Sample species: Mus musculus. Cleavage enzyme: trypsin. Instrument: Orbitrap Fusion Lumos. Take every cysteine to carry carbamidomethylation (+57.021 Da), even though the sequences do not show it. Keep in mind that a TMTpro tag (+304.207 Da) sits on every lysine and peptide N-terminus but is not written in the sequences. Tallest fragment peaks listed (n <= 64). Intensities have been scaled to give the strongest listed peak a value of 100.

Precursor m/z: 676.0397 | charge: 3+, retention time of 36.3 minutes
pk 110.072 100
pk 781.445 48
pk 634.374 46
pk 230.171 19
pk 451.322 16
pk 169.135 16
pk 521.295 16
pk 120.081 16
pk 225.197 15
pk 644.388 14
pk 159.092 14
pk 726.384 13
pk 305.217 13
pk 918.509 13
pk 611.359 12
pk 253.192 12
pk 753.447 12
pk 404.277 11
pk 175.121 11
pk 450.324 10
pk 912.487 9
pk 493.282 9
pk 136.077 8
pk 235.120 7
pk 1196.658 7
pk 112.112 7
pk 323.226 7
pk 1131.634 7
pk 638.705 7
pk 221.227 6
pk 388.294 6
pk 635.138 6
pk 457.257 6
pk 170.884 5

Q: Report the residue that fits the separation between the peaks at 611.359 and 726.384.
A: Measured gap 115.025 versus residue mass 115.027: a match to aspartate (D).

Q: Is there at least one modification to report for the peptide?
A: Negative.

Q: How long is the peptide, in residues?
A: Peptide length = 12 residues.

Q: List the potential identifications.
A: SELFHPVSVDCK (confident)

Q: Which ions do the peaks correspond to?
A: imm(H) (110.072), imm(F) (120.081), internal-HP (235.120), cleaved tag (305.217), y1 (451.322), b2 (521.295), y2 (611.359), b3 (634.374), y3 (726.384), b4 (781.445), y5 (912.487), b5 (918.509)

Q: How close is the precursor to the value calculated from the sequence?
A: The m/z calculates to 676.0356, so the error is +6.0 ppm.

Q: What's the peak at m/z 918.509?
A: At m/z 918.509: b5, corresponding to the first 5 residues (SELFH), charge 1+.